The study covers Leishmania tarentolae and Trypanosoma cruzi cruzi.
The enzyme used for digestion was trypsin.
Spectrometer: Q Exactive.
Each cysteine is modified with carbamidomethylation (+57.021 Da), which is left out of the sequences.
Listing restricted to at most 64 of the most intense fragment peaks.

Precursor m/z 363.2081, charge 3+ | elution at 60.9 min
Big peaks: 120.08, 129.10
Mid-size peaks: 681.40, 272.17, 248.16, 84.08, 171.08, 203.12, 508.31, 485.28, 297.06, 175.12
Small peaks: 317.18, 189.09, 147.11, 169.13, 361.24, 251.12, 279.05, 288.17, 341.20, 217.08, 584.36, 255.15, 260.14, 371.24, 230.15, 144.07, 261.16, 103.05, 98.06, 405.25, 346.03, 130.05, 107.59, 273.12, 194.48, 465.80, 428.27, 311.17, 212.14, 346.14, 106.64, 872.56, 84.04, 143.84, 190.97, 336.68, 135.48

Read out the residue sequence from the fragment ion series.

With m/z 363.2081 and charge 3+, the precursor has a neutral mass of 1086.602 Da.

Start at 19.018 (water plus a proton) and follow the y series from the C-terminus:
y1 175.12: +156.10 = R
y2 272.17: +97.05 = P
y3 371.24: +99.07 = V
y4 485.28: +114.04 = N
y5 584.36: +99.08 = V
y6 681.40: +97.04 = P
Final y -> MH+: 406.21 = residues not identified by this step

Result: <406.21>PVNVPR, incomplete where a mass is shown.

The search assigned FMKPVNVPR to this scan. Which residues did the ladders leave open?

The gap of 406.21 is FMK, calculated 406.204.
Whole peptide: calculated 1086.601 Da, measured 1086.602.

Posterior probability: 99%
Labelled peaks: [(84.08, "K-NH3 immonium"), (120.08, "F immonium"), (175.12, "y1"), (251.12, "a2"), (255.15, "y2-NH3"), (260.14, "internal MK"), (272.17, "y2"), (341.20, "y6^2+"), (371.24, "y3"), (405.25, "y7^2+"), (485.28, "y4"), (584.36, "y5"), (681.40, "y6")]